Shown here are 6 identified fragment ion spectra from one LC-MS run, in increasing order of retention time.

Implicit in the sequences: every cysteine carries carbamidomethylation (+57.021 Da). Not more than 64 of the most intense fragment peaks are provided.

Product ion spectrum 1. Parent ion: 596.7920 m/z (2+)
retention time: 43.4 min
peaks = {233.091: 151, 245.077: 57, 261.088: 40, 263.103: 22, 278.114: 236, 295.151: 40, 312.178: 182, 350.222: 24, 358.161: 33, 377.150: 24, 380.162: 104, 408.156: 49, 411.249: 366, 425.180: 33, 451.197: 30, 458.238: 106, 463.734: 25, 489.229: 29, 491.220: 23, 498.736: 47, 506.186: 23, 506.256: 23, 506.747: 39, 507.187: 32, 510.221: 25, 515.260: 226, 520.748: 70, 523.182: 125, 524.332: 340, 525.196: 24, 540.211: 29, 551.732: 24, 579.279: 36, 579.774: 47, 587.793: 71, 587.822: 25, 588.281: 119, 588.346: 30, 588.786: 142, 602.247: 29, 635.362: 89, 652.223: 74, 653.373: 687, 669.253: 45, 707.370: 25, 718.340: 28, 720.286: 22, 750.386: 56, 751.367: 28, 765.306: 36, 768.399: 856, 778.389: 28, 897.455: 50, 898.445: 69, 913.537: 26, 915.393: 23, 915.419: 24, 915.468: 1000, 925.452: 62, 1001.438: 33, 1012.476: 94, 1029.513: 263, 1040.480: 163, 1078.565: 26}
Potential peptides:
* YNFDELVHR: confident, 99%
Modifications: none; Error: +1.8 ppm; Bond coverage: 7 of 8
Annotated peaks: y2 at 312.178; y3 at 411.249; y4 at 524.332; y5 at 653.373; y6 at 768.399; y7 at 915.468; y7++ at 458.238; y8 at 1029.513; y8++ at 515.260; b2 at 278.114; b3 at 425.180; b4 at 540.211; b5 at 669.253; y2-NH3 at 295.151; y5-H2O at 635.362; y6-H2O at 750.386; y6-NH3 at 751.367; y7-H2O at 897.455; y7-NH3 at 898.445; y8-H2O++ at 506.256; y8-NH3++ at 506.747; b2-NH3 at 261.088; b3-NH3 at 408.156; b4-NH3 at 523.182; b5-NH3 at 652.223; b6-NH3 at 765.306; b8-NH3 at 1001.438; p-NH3++ at 588.281; int. DE at 245.077; int. FD at 263.103; int. LVH at 350.222; int. DEL at 358.161; int. NFDE at 506.186; p-NH3++ isotope at 588.786

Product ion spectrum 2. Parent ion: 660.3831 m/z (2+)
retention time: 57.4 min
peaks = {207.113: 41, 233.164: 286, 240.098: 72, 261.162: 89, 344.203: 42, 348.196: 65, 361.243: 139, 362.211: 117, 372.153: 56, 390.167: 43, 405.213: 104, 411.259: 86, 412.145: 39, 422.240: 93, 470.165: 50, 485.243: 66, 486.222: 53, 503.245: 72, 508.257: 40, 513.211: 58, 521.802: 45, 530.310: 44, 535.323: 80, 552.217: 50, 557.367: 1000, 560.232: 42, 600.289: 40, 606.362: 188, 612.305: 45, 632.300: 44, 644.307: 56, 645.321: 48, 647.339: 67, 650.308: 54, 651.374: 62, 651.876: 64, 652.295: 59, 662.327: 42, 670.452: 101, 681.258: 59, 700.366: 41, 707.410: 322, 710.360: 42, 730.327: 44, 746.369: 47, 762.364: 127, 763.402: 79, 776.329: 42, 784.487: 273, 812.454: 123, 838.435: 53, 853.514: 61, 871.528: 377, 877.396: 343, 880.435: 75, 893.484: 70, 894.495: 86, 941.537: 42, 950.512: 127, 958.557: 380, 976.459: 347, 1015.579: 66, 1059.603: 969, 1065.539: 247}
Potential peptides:
* FITSSNIPVLTK: confident, 99%
Modifications: none; Error: +1.5 ppm; Bond coverage: 7 of 11
Annotated peaks: y3 at 361.243; y5 at 557.367; y6 at 670.452; y7 at 784.487; y8 at 871.528; y9 at 958.557; y10 at 1059.603; y10++ at 530.310; b2 at 261.162; b3 at 362.211; b6 at 650.308; b7 at 763.402; y8-H2O at 853.514; y9-NH3 at 941.537; y10-NH3++ at 521.802; b3-H2O at 344.203; b6-H2O at 632.300; b7-NH3 at 746.369; a2 at 233.164; p-H2O++ at 651.374; p-NH3++ at 651.876; int. PVLT at 411.259

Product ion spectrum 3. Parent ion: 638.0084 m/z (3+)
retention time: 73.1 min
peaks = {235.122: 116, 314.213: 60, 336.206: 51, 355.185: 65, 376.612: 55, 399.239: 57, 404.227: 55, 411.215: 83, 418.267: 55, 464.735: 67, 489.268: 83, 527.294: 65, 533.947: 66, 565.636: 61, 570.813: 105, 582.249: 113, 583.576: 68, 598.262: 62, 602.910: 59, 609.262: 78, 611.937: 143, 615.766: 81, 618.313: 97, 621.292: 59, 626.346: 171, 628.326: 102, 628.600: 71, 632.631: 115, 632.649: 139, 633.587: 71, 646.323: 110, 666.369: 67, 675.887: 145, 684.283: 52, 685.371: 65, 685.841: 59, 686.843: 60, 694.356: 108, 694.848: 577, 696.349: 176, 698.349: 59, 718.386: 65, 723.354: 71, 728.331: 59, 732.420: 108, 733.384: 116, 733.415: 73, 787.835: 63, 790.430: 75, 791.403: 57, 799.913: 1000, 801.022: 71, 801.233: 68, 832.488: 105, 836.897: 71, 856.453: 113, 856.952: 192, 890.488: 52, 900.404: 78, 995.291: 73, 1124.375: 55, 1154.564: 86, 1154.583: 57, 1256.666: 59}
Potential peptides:
* SLIPIPHPVRPEDLVDD: fairly confident, 90%
Modifications: none; Error: -3.6 ppm; Bond coverage: 6 of 16
Annotated peaks: y10 at 1154.564; y11++ at 646.323; y12++ at 694.848; y14++ at 799.913; y15++ at 856.453; b3 at 314.213; b15++ at 832.488; y12-H2O++ at 685.841; y14-NH3++ at 791.403; int. PVRPED at 694.356; y15++ isotope at 856.952

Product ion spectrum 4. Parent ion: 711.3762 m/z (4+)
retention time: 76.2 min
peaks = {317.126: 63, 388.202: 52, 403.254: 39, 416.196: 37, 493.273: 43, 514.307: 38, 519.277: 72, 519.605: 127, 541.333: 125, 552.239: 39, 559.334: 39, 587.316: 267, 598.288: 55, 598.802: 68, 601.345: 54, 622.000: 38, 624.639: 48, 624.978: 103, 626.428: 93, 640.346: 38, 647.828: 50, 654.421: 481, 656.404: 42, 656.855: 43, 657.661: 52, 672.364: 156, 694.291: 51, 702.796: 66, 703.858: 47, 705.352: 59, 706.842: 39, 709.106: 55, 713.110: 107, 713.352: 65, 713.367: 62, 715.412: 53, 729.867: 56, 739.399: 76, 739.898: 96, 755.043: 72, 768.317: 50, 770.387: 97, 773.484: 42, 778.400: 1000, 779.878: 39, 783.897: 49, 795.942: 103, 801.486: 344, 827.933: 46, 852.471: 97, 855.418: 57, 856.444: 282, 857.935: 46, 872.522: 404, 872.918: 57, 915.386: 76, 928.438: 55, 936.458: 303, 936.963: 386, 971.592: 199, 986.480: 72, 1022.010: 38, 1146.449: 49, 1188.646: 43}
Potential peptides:
* KLLDAIFAVCGVPDSHFRPISSAVDK: fairly confident, 90%
Modifications: only the fixed ones; Error: -3.2 ppm; Bond coverage: 11 of 25
Annotated peaks: y5 at 519.277; y12++ at 672.364; y13++ at 729.867; y14++ at 778.400; y15++ at 827.933; y16++ at 856.444; y17++ at 936.458; y17+++ at 624.639; y18+++ at 657.661; b5 at 541.333; b6 at 654.421; b7 at 801.486; b8 at 872.522; b9 at 971.592; b11 at 1188.646; int. VCG at 317.126; int. VCGV at 416.196; y17+++ isotope at 624.978; y17++ isotope at 936.963

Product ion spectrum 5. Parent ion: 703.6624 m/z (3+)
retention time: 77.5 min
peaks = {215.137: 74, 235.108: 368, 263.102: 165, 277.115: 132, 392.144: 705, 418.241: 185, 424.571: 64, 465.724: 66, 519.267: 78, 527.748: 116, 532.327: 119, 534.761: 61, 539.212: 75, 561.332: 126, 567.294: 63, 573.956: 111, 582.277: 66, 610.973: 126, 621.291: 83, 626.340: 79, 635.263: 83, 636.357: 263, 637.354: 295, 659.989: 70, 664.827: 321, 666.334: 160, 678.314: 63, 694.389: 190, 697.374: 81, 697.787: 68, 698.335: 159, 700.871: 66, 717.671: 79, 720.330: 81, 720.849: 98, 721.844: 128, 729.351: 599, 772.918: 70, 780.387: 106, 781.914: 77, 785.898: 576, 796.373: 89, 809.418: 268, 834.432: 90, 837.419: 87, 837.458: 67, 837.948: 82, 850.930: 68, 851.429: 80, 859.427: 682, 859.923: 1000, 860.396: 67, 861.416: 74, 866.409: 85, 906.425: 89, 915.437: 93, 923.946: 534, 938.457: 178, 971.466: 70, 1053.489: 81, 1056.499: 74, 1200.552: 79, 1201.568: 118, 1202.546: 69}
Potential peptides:
* DFEFIEKFDEDYIDRK: confident, 99%
Modifications: none; Error: -4.0 ppm; Bond coverage: 11 of 15
Annotated peaks: y3 at 418.241; y5 at 694.389; y6 at 809.418; y7 at 938.457; y8 at 1053.489; y9 at 1200.552; y10++ at 664.827; y11++ at 729.351; y12++ at 785.898; y13++ at 859.427; y14++ at 923.946; b2 at 263.102; b3 at 392.144; b4 at 539.212; b8 at 1056.499; y14-NH3++ at 915.437; a2 at 235.108; y13++ isotope at 859.923

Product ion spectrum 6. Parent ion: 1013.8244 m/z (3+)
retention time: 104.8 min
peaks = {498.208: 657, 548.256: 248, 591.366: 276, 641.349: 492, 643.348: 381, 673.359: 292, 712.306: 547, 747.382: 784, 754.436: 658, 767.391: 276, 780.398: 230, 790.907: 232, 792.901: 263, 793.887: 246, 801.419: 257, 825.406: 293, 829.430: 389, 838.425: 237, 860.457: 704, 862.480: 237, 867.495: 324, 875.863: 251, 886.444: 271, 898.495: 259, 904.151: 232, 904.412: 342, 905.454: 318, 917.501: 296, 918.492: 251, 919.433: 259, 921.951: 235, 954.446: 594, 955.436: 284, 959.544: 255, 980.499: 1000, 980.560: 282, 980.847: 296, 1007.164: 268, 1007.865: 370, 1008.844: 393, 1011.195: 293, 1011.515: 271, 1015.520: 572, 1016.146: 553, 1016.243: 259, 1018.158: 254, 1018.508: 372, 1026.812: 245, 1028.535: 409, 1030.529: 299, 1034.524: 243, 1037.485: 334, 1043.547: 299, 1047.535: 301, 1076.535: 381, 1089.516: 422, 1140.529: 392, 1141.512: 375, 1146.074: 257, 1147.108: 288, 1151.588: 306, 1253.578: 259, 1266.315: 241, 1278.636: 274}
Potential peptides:
* VELEGIIYADNQNVVELWEIDVYCR: fairly confident, 90%
Modifications: only the fixed ones; Error: -6.0 ppm; Bond coverage: 10 of 24
Annotated peaks: y3 at 498.208; y5 at 712.306; y6 at 825.406; y7 at 954.446; y8 at 1140.529; y9 at 1253.578; y12++ at 790.907; b6 at 641.349; b7 at 754.436; b8 at 917.501

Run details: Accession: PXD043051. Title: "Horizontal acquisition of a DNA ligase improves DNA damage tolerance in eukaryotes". Source organism: Adineta vaga. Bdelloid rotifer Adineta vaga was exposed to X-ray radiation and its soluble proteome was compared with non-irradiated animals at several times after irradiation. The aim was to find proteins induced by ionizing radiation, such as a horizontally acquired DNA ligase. Sample details: material: whole animal soluble protein extract. The digesting enzyme was trypsin. Data were collected on timsTOF Pro.